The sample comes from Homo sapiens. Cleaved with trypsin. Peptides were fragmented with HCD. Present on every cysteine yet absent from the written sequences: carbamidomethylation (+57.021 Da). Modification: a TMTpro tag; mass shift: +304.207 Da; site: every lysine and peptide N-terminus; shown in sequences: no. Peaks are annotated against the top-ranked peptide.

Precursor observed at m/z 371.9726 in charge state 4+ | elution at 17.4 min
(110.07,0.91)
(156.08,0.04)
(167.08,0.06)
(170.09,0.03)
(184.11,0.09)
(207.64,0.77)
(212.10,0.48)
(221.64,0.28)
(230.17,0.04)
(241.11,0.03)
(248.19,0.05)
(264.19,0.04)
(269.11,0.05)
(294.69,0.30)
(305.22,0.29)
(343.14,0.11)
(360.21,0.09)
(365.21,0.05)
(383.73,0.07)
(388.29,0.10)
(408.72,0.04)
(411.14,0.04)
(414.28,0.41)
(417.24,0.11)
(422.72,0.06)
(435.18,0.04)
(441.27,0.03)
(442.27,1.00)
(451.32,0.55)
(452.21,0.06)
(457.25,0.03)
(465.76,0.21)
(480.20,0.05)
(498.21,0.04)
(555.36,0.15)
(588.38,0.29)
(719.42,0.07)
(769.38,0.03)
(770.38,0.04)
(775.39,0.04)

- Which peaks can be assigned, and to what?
  - b1+, 442.27
- H immonium, 110.07
- y1+, 451.32
- int PN, 212.10
- a1+, 414.28
- y2++, 294.69
- intact tag, 305.22
- y2+, 588.38
- b1++, 221.64
- y5++, 465.76
- b2+, 555.36
- int PNM, 343.14
- y4++, 417.24
- y3++, 360.21
- int PN-CO, 184.11
- y3+, 719.42
- b4++, 383.73
- int MH, 269.11
- int PNMH, 480.20
- y4-NH3++, 408.72
- y5-NH3++, 457.25
- int MH-CO, 241.11

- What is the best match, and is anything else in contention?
  1. HIPNMHK | 99%

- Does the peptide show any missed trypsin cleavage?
  None were missed.

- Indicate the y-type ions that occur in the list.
  y1, y2, y3, y4 and y5.